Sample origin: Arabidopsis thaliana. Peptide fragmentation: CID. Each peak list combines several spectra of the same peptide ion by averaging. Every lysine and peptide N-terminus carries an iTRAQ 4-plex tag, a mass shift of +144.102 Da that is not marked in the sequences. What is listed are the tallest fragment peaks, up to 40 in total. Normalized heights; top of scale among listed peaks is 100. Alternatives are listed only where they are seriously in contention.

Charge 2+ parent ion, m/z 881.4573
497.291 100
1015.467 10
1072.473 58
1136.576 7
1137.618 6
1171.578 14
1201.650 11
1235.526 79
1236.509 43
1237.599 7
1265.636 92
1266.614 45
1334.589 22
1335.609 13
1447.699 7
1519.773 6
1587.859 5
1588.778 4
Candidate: VALVYGQM(ox)NEPPGAR
Estimated confidence: 99%
Runners-up: n/a
Calculated monoisotopic mass: 1760.9001 Da; Share of listed intensity explained: 74%; From protein: ATP synthase subunit beta, chloroplastic (atpB, P19366); Protein positions: 232-246; Residues the ladder does not order: V1-A2, Q7-N9, P11-A14
Ion assignments: {"497.291": "y5+", "1015.467": "y9+", "1072.473": "y10+", "1136.576": "b9+", "1235.526": "y11+", "1265.636": "b10+", "1334.589": "y12+", "1335.609": "y12+ 13C", "1447.699": "y13+", "1587.859": "b14+"}